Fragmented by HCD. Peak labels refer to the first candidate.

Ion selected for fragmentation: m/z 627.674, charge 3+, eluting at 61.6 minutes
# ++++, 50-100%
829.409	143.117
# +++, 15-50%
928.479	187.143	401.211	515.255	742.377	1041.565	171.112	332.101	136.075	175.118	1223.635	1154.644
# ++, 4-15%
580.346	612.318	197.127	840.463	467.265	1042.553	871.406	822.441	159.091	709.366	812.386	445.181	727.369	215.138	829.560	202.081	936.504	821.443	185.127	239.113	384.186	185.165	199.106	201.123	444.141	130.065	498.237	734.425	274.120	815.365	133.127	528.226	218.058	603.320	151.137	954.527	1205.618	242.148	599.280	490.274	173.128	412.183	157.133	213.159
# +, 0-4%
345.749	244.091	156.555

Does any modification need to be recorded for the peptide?
No reportable modification.

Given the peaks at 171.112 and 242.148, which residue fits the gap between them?
The gap comes to 71.036. The residue that fits is alanine (A), residue mass 71.037.

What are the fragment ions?
143.117  a2
157.133  int LA-CO
171.112  b2
175.118  y1
185.127  int LA
185.165  int VL-CO
202.081  int NS
213.159  int VL
242.148  b3
384.186  y3-NH3
401.211  y3
515.255  y4
709.366  b9-H2O
727.369  b9
742.377  y6
812.386  y7-NH3
822.441  b10-H2O
829.409  y7
928.479  y8
936.504  b11-NH3
1041.565  y9
1154.644  y10

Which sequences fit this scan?
GLAGAGNSVLLVSNLNPER
Probability correct: 99%

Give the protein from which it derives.
Polypyrimidine tract-binding protein 1 (PTBP1, P26599), residues 356 to 374.